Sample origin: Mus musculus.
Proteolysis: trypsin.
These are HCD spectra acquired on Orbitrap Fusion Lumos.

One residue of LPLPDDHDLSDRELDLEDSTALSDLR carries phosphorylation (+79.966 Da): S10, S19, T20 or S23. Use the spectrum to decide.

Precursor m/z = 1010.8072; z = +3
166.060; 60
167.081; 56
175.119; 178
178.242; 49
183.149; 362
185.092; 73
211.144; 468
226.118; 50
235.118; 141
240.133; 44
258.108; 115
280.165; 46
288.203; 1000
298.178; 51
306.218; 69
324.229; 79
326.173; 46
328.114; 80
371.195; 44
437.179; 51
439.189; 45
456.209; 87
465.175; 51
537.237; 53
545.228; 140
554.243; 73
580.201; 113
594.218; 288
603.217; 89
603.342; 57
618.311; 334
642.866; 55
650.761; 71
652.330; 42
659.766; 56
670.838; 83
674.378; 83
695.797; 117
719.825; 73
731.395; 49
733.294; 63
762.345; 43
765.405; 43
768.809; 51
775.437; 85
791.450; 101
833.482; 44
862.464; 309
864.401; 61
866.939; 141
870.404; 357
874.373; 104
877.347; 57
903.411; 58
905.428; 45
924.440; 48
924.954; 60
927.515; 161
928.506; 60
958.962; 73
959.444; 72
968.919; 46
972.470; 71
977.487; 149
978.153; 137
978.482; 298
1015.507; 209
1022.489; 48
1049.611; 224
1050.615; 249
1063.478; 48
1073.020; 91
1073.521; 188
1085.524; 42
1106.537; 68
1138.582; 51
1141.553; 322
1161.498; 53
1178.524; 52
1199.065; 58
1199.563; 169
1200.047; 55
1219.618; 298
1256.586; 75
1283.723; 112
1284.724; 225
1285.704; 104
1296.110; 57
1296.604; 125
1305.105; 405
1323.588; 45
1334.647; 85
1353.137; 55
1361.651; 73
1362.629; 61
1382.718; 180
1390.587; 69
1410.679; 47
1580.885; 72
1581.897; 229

Result: site S10, LPLPDDHDLS[+79.9663]DRELDLEDSTALSDLR. ion(s): y8 at 862.464, y9 at 977.487 and y11 at 1219.618 | fits: S10 | does not fit: S19. Ion evidence (y8 at 862.464, y9 at 977.487 and y11 at 1219.618) fits S10, not T20. The modification must be on S10, not on S23, to fit y8 at 862.464, y9 at 977.487 and y11 at 1219.618.

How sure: 0.99
Ion assignments:
  175.119 y1
  183.149 a2
  211.144 b2
  288.203 y2
  306.218 b3-H2O
  324.229 b3
  326.173 int. LPD
  328.114 int. PDD
  465.175 int. PDDH
  580.201 int. PDDHD
  603.342 y5
  674.378 y6
  775.437 y7
  862.464 y8
  866.939 y15++
  903.411 b8
  924.440 y16++
  958.962 y17-H3PO4++
  977.487 y9
  978.153 precursor-H3PO4+++
  978.482 b17-H3PO4++
  1015.507 y18-H3PO4++
  1073.020 y19-H3PO4++
  1073.521 y19-H3PO4++ iso1
  1085.524 b10-H3PO4
  1106.537 y10
  1141.553 y20-H3PO4++
  1199.065 y21-H3PO4++
  1219.618 y11
  1256.586 y22-H3PO4++
  1305.105 y23-H3PO4++
  1334.647 y12
  1361.651 y24-H3PO4++